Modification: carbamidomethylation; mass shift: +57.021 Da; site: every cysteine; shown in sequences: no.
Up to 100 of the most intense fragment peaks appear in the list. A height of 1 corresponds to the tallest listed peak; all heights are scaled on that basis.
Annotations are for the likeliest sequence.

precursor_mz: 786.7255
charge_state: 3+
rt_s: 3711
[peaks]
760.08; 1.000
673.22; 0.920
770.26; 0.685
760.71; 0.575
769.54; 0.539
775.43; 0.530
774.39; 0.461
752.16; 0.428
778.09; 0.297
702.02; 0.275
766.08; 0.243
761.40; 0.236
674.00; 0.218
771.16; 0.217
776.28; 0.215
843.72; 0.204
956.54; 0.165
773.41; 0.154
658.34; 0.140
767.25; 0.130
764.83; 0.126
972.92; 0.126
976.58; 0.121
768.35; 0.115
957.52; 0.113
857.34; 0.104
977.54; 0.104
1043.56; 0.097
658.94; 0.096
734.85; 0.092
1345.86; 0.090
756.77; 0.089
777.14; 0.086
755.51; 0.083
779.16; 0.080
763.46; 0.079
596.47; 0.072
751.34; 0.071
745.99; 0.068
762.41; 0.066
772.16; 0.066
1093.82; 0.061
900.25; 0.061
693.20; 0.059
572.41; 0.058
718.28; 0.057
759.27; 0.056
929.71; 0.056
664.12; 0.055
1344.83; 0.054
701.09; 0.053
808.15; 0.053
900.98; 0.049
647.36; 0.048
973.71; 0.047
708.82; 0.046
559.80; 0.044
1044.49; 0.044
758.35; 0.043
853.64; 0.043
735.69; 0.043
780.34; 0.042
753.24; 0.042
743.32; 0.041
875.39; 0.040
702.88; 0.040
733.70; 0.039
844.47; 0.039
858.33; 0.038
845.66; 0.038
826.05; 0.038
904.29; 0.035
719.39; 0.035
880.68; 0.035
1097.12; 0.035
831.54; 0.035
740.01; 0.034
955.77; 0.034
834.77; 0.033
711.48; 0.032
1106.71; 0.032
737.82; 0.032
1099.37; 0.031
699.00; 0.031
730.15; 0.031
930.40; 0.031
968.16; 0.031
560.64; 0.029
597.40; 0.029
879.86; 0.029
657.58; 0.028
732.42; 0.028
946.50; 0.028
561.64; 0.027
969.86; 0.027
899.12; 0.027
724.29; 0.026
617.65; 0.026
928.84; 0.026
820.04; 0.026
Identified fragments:
673.22 → b5
778.09 → y16-H2O^2
702.02 → y14^2
843.72 → y17^2
956.54 → b8 or y19^2
658.34 → y13^2
764.83 → b14^2
857.34 → b7
1043.56 → b9
755.51 → b14-H2O^2
718.28 → y7
647.36 → y6
1044.49 → b9 isotope
858.33 → b7 isotope
831.54 → y8
946.50 → y9
Top hit: (+43.01)-ENCLILAVSPANSDLANSDALK
Confidence: toss-up
Observed mass: 2357.155 Da

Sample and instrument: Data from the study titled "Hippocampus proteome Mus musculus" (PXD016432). The material is from Mus musculus. The peptides come from proteins digested with trypsin. Precursors were fragmented using CID; instrument: Orbitrap Fusion ETD. Fragment m/z values are accurate only to about 0.5.